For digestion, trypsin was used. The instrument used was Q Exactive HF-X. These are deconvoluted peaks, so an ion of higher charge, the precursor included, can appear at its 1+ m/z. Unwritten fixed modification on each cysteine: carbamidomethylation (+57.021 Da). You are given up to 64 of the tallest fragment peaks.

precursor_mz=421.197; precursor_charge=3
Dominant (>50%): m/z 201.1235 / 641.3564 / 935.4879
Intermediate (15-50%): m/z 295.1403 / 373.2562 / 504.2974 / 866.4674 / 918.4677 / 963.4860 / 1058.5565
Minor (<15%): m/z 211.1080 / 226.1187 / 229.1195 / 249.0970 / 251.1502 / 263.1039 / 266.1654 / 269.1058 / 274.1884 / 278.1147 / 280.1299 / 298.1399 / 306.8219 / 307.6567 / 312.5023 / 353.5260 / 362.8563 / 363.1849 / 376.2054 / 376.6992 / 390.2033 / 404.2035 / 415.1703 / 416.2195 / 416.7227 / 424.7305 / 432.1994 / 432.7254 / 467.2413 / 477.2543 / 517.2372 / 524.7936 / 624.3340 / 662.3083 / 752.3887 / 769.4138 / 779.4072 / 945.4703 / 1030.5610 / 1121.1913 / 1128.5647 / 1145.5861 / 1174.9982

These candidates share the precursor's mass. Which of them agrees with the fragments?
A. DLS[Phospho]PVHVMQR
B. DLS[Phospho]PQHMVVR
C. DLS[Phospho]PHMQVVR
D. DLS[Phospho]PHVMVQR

Candidate B, DLS[Phospho]PQHMVVR. How many b and y ions does each candidate match? 4 for A, 8 for B, 6 for C and 4 for D.

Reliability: 99%
Assignments: 201.1235 = a2, 211.1080 = b2-H2O, 226.1187 = int. PQ, 229.1195 = b2, 269.1058 = int. HM, 274.1884 = y2, 298.1399 = b3-H3PO4, 373.2562 = y3, 376.6992 = y6-NH3(2+), 467.2413 = int. HMVV, 504.2974 = y4, 517.2372 = y8(2+), 524.7936 = y9-H3PO4(2+), 624.3340 = y5-NH3, 641.3564 = y5, 752.3887 = y6-NH3, 769.4138 = y6, 866.4674 = y7, 935.4879 = y8-H3PO4